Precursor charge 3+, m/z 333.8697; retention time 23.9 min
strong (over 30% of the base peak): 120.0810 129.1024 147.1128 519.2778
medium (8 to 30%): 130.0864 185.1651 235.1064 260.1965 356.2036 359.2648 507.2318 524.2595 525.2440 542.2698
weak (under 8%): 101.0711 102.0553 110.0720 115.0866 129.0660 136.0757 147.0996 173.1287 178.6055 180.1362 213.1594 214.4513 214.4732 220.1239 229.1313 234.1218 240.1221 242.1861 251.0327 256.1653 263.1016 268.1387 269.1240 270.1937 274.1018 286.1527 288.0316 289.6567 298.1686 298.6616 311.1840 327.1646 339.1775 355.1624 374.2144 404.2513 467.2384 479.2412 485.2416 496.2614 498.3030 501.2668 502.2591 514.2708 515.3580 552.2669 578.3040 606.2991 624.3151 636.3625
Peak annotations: {"147.1128": "y1 +K", "260.1965": "y2 +L", "359.2648": "y3 +V", "180.1362": "y3(2+)", "515.3580": "y5 +GV", "286.1527": "b2 +ER", "485.2416": "b4 +AQ", "542.2698": "b5 +G", "129.1024": "y1-H2O", "130.0864": "y1-NH3", "242.1861": "y2-H2O", "268.1387": "b2-H2O", "269.1240": "b2-NH3", "339.1775": "b3-H2O", "467.2384": "b4-H2O", "234.1218": "b4-H2O(2+)", "524.2595": "b5-H2O", "525.2440": "b5-NH3", "624.3151": "b6-NH3", "102.0553": "a1", "514.2708": "a5", "256.1653": "int GVV", "356.2036": "int RAQ", "101.0711": "imm(Q)"}
Peptide call: ERAQGVVLK
Reliability: 0.99
Monoisotopic mass: 998.5873 Da
Error: -0.0 ppm
Intensity explained: 49%
Bond coverage: 6 of 8
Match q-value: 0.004
Taxon: Mus musculus

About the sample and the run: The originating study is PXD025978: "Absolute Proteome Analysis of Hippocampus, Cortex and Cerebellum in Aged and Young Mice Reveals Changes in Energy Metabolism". Species: Mus musculus. Sample conditions: strain: C57BL/10J; extract: SDS lysate, MED FASP LysC and trypsin digest. Protease used: trypsin. Instrument: Q Exactive HF, HCD.